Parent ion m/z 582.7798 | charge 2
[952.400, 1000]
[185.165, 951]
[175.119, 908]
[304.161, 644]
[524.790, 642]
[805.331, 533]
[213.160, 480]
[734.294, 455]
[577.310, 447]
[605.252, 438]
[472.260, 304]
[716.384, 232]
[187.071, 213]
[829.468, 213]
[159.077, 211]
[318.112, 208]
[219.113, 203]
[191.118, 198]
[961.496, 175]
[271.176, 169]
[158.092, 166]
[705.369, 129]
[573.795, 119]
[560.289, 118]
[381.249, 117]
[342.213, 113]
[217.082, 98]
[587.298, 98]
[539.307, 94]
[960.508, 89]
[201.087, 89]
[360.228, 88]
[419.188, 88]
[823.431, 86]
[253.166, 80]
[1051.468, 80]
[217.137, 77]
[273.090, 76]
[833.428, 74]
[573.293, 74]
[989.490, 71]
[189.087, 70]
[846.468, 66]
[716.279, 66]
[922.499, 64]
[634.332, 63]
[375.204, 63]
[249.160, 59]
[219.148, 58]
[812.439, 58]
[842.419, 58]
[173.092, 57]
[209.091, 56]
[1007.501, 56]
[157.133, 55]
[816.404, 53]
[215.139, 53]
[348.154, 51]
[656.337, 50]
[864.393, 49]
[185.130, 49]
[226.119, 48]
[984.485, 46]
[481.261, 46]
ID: LVFAEGEDER (firm)
Modifications: none | Calculated monoisotopic mass: 1163.5459 Da | Bonds covered: 8 of 9 | From protein: Malate dehydrogenase (SPO2932, Q5LPB6) | Position in protein: 446-455 | Neutral mass: 1163.545 Da | Residues whose order the peaks leave open: G6-E7
Fragment ions:
[952.400, 1000] y8
[185.165, 951] a2
[175.119, 908] y1
[304.161, 644] y2
[524.790, 642] ?
[805.331, 533] y7
[213.160, 480] b2
[734.294, 455] y6
[577.310, 447] ?
[605.252, 438] y5
[472.260, 304] ?
[716.384, 232] ?
[187.071, 213] ?
[829.468, 213] ?
[159.077, 211] ?
[318.112, 208] ?
[219.113, 203] internal FA
[191.118, 198] internal FA-CO
[961.496, 175] ?
[271.176, 169] ?
[158.092, 166] y1-NH3
[705.369, 129] ?
[573.795, 119] ?
[560.289, 118] ?
[381.249, 117] ?
[342.213, 113] b3-H2O
[217.082, 98] ?
[587.298, 98] ?
[539.307, 94] ?
[960.508, 89] ?
[201.087, 89] internal AE
[360.228, 88] b3
[419.188, 88] y3
[823.431, 86] ?
[253.166, 80] ?
[1051.468, 80] y9
[217.137, 77] ?
[273.090, 76] ?
[833.428, 74] ?
[573.293, 74] ?
[989.490, 71] ?
[189.087, 70] ?
[846.468, 66] ?
[716.279, 66] y6-H2O
[922.499, 64] ?
[634.332, 63] ?
[375.204, 63] ?
[249.160, 59] ?
[219.148, 58] ?
[812.439, 58] ?
[842.419, 58] ?
[173.092, 57] internal AE-CO
[209.091, 56] ?
[1007.501, 56] ?
[157.133, 55] ?
[816.404, 53] ?
[215.139, 53] ?
[348.154, 51] internal FAE
[656.337, 50] ?
[864.393, 49] ?
[185.130, 49] ?
[226.119, 48] ?
[984.485, 46] ?
[481.261, 46] ?
Further peaks fit a co-eluting peptide: DAMIRPTGFR (2+, m/z 582.30): 187.071 b2, 318.112 b3, 577.310 y5, 587.298 b5, 842.419 b8, 989.490 b9

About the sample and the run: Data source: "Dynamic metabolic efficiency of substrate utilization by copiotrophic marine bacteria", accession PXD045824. The study's record names Alteromonas macleodii and Ruegeria pomeroyi DSS-3. Sample details: strain: DSS-3; material: cells; medium: glucose + acetate. Digest: trypsin. Recorded on Orbitrap Fusion.